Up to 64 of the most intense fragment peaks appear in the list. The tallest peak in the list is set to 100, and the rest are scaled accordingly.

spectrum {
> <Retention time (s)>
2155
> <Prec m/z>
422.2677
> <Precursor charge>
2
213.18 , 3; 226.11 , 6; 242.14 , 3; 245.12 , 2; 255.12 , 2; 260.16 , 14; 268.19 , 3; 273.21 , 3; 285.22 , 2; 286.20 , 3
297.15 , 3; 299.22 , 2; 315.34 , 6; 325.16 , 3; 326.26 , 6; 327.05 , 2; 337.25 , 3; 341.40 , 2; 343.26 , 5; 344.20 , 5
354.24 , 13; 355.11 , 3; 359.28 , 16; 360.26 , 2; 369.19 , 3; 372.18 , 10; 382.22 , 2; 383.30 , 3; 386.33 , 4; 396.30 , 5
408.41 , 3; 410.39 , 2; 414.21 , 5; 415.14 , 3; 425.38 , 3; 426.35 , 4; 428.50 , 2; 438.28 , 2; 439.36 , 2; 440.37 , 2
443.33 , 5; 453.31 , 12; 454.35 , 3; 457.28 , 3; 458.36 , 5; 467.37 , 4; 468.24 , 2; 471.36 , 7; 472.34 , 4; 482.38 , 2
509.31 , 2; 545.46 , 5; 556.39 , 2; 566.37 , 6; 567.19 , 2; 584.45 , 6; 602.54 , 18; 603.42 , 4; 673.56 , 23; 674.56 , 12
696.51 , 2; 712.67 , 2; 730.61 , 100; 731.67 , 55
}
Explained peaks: y2 at 260.16, y3 at 359.28, y3+i at 360.26, b5 at 386.33, y4 at 458.36, b6-H2O at 467.37, b6-H2O+i at 468.24, y5 at 545.46, b7-H2O at 566.37, b7-H2O+i at 567.19, y6 at 602.54, y6+i at 603.42, y7 at 673.56, y7+i at 674.56, y8 at 730.61, y8+i at 731.67
Assignment: IGAGSVVLK
Conf.: secure
Mods: none
Formula: C38H70N10O11
Error: -2.0 ppm
Intensity explained: 60%
Bond coverage: 7 of 8
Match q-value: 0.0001

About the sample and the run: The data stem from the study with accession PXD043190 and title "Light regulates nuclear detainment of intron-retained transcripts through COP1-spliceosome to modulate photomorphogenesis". Origin (species): Arabidopsis thaliana. The sample: genotype: DCS4 overexpression (Flag tag); treatment: immunoprecipitation bait DCS4 (Flag tag). Enzyme used for proteolysis: trypsin. Which instrument and fragmentation? Orbitrap Fusion and HCD. Expect fragment mass errors of up to 0.5 m/z.